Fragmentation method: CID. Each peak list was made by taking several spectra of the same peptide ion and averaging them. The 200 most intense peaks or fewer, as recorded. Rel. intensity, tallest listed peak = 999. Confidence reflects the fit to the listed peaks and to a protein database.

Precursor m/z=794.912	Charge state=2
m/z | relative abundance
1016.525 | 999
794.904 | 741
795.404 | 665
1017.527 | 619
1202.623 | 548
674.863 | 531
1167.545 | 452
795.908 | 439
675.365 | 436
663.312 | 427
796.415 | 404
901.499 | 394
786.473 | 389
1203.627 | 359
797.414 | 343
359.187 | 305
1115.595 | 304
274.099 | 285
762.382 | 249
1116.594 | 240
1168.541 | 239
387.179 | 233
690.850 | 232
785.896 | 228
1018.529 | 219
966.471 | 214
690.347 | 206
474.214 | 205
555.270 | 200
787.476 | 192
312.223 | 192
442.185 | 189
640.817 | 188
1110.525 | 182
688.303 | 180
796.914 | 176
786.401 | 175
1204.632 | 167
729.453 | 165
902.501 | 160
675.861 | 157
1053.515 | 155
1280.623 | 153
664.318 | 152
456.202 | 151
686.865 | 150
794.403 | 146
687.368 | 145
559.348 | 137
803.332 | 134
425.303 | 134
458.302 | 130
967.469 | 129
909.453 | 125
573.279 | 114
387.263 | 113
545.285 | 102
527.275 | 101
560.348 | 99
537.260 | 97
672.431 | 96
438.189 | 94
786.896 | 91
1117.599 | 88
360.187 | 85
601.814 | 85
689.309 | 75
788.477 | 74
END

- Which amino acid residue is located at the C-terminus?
  R (arginine).

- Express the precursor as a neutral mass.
  From (m/z − 1.00728) × 2 we get 1587.809 Da.

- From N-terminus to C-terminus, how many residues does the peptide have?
  16 residues long.

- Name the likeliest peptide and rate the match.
  - SEGLSVDDGGLTALVR (0.99)

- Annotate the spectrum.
  1016.525 (y10); 794.904 (precursor++); 795.404 (precursor++ iso1); 1017.527 (y10 iso1); 1202.623 (y12); 795.908 (precursor++ iso2); 796.415 (precursor++ iso3); 901.499 (y9); 786.473 (y8); 1203.627 (y12 iso1); 359.187 (a4); 1115.595 (y11); 274.099 (b3); 1116.594 (y11 iso1); 387.179 (b4); 785.896 (precursor-H2O++); 1018.529 (y10 iso2); 474.214 (b5); 555.270 (b6-H2O); 787.476 (y8 iso1); 688.303 (b7); 786.401 (precursor-H2O++ iso1); 1204.632 (y12 iso2); 729.453 (y7); 902.501 (y9 iso1); 456.202 (b5-H2O); 686.865 (y14++); 687.368 (y14++ iso1); 559.348 (y5); 803.332 (b8); 458.302 (y4); 573.279 (b6); 387.263 (y3); 545.285 (a6); 560.348 (y5 iso1); 672.431 (y6); 786.896 (precursor-H2O++ iso2); 1117.599 (y11 iso2); 360.187 (a4 iso1); 601.814 (y12++); 689.309 (b7 iso1); 788.477 (y8 iso2)

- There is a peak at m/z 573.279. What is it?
  The signal at m/z 573.279 corresponds to b6, namely the first 6 residues (SEGLSV), charge 1+.

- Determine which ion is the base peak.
  That's y10 at m/z 1016.525, in other words the last 10 residues (DDGGLTALVR), charge 1+.

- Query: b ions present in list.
  b3, b4, b5, b6, b7 and b8.

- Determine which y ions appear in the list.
  y3, y4, y5, y6, y7, y8, y9, y10, y11, y12 and y14.